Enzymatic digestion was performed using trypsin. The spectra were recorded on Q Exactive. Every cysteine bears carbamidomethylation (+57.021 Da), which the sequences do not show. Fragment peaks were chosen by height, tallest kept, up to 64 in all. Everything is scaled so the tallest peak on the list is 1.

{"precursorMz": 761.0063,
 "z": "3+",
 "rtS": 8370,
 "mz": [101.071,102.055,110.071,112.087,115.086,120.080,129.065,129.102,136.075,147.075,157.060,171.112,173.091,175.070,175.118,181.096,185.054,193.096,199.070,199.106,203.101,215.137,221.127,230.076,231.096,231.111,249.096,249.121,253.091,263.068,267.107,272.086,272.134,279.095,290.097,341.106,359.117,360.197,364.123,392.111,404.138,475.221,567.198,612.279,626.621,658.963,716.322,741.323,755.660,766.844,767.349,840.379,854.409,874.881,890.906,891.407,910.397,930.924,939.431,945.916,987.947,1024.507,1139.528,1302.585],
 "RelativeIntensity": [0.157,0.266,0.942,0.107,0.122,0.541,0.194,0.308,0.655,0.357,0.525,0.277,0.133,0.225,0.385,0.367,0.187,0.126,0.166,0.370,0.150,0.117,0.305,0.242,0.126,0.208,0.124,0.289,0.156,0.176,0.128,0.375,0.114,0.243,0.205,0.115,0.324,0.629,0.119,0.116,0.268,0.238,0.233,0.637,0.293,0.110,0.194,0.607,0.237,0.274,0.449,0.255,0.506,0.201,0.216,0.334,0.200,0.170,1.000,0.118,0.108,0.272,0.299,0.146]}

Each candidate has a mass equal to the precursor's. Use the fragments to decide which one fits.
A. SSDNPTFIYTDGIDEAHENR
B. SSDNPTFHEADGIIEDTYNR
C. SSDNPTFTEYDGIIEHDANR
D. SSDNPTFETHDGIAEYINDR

SSDNPTFTEYDGIIEHDANR (C). Compare the matched b and y ions: 8 for A, 8 for B, 17 for C and 9 for D.

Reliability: 99%
Peak assignments: 102.055 -> Imm-E, 110.071 -> Imm-H, 112.087 -> Imm-R-NH3, 120.080 -> Imm-F, 136.075 -> Imm-Y, 147.075 -> a2, 157.060 -> b2-H2O, 171.112 -> int. GI, 175.070 -> b2, 175.118 -> y1, 181.096 -> int. PT-H2O, 199.106 -> int. PT, 203.101 -> int. TE-CO, 221.127 -> int. TF-CO, 230.076 -> int. DN, 231.096 -> int. TE, 231.111 -> int. TF-H2O, 249.096 -> int. EH-H2O, 249.121 -> int. TF, 253.091 -> int. HD, 267.107 -> int. EH, 272.086 -> b3-H2O, 272.134 -> y2-NH3, 279.095 -> int. YD, 290.097 -> b3, 360.197 -> y3, 404.138 -> b4, 475.221 -> y4, 612.279 -> y5, 716.322 -> y12^2, 741.323 -> y6, 766.844 -> y13^2, 767.349 -> y13^2 13C, 840.379 -> y14^2, 854.409 -> y7, 890.906 -> y15^2, 891.407 -> y15^2 13C, 930.924 -> y16-NH3^2, 939.431 -> y16^2, 987.947 -> y17-NH3^2, 1024.507 -> y9, 1139.528 -> y10, 1302.585 -> y11